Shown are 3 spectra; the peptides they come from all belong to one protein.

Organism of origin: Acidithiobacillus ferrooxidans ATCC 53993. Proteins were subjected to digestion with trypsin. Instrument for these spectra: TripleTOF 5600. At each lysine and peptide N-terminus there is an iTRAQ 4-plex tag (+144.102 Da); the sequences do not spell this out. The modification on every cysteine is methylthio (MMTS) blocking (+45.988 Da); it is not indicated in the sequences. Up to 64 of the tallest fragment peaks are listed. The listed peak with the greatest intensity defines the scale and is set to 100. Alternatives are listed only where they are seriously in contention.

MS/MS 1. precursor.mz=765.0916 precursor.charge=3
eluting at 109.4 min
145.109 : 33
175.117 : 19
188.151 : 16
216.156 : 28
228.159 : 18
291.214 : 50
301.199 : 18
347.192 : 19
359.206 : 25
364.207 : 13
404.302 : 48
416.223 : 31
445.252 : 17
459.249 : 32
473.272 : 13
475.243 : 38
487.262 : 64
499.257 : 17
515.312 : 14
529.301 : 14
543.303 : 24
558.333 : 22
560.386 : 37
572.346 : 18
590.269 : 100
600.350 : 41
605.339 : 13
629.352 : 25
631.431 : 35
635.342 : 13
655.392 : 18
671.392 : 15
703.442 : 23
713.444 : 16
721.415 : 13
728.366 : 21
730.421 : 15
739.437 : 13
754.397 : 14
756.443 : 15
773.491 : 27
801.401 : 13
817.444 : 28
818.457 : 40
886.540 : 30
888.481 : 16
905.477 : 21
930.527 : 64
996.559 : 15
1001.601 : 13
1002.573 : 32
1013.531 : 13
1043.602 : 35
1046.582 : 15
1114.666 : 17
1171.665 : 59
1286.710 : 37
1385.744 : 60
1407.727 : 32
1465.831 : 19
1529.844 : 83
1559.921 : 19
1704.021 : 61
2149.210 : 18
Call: AMQDPYLGKDLAAAGVLK [confident]
Peaks accounted for: 145.109 = cleaved tag | 188.151 = a1 | 291.214 = y1 | 347.192 = b2 | 404.302 = y2 | 445.252 = internal-GKD | 475.243 = b3 | 558.333 = internal-LGKD | 560.386 = y4 | 572.346 = internal-KDLA | 590.269 = b4 | 631.431 = y5 | 713.444 = y12-H2O++ | 773.491 = y7 | 1001.601 = y9 | 1407.727 = b10 | 1704.021 = y14

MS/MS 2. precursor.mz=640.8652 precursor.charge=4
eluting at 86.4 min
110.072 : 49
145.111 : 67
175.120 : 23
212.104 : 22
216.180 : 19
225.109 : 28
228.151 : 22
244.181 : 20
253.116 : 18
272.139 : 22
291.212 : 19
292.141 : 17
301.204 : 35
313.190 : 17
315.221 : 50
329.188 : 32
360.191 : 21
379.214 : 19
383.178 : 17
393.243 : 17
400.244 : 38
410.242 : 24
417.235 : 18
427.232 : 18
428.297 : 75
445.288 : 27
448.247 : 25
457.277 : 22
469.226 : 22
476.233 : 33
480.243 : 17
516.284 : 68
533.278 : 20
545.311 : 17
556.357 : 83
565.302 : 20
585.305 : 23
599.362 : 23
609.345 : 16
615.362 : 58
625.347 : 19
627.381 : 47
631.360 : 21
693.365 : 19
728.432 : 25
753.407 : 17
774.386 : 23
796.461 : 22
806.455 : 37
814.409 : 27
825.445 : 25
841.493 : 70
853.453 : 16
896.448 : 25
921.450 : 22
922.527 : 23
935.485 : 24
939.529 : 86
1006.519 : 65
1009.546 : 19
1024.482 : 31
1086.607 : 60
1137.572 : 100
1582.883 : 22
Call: VAIQAVDHSHKFPNIVVQNR [confident]
Peaks accounted for: 110.072 = Imm-H | 145.111 = cleaved tag | 175.120 = y1 | 216.180 = a1 | 244.181 = b1 | 272.139 = y2-NH3 | 315.221 = b2 | 428.297 = b3 | 516.284 = y4 | 556.357 = b4 | 615.362 = y5 | 728.432 = y6 | 825.445 = y7-NH3 | 841.493 = b7 | 922.527 = y8-NH3 | 939.529 = y8 | 1086.607 = y9 | 1582.883 = y12

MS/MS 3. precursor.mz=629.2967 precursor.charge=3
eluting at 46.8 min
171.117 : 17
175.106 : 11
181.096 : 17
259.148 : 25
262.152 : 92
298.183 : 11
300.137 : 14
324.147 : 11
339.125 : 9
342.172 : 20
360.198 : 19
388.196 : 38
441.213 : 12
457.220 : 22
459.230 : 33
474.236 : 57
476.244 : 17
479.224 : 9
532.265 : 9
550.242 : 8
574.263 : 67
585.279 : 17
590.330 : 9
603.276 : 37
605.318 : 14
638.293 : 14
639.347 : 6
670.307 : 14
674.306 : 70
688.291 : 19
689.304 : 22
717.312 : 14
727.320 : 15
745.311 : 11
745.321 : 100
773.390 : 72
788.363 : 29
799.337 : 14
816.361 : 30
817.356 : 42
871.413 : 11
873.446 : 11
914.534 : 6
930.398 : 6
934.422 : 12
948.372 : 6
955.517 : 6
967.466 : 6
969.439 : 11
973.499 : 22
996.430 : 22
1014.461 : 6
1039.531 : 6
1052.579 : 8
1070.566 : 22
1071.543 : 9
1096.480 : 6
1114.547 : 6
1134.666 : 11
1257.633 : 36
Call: NEADNGAPTVVAEPDSR [confident]
Peaks accounted for: 259.148 = b1 | 262.152 = y2 | 360.198 = a2 | 388.196 = b2 | 441.213 = b3-H2O | 459.230 = b3 | 474.236 = y4 | 574.263 = b4 | 603.276 = y5 | 674.306 = y6 | 688.291 = b5 | 727.320 = b6-H2O | 745.321 = b6 | 773.390 = y7 | 788.363 = a7 | 799.337 = b7-NH3 | 816.361 = b7 | 973.499 = y9 | 996.430 = b9-H2O | 1014.461 = b9 | 1070.566 = y10

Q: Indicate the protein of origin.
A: Iron-sulfur cluster carrier protein (DN052_09645, A0A2W1KEB0).

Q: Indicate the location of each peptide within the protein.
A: AMQDPYLGKDLAAAGVLK (15-32), NEADNGAPTVVAEPDSR (307-323), VAIQAVDHSHKFPNIVVQNR (339-358).

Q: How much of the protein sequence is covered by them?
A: Sequence coverage: 55/358 residues, 15%.